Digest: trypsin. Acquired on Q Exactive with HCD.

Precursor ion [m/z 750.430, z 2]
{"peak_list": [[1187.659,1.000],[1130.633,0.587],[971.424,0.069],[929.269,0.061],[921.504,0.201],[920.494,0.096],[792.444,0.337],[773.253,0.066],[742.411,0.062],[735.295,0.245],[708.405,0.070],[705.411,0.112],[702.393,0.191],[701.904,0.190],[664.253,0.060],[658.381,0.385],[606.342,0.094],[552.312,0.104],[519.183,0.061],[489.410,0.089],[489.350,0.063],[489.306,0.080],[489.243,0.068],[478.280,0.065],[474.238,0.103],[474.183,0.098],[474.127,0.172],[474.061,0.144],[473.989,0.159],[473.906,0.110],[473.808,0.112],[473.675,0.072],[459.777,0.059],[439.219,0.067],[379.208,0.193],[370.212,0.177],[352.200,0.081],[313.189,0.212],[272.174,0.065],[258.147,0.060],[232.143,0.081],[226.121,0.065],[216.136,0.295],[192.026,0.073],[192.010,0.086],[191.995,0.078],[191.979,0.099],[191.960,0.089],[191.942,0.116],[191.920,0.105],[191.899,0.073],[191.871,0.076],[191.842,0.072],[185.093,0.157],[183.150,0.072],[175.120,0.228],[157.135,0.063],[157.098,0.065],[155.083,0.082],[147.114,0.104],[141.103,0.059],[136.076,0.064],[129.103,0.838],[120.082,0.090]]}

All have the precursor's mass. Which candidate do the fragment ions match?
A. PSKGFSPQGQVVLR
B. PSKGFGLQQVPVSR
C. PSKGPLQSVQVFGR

C; PSKGPLQSVQVFGR. Number of matched b and y ions: 8 for A, 8 for B and 16 for C.

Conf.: almost certain
Fragment matches:
F immonium	120.082
int. GP	155.083
a2	157.098
y1	175.120
b2	185.093
int. SK	216.136
y2	232.143
b3	313.189
b4-H2O	352.200
b4	370.212
y3	379.208
y4	478.280
b11-H2O^2	552.312
y5	606.342
y12^2	658.381
y13^2	701.904
y6	705.411
b7	708.405
y7	792.444
y8	920.494
y10	1130.633
y11	1187.659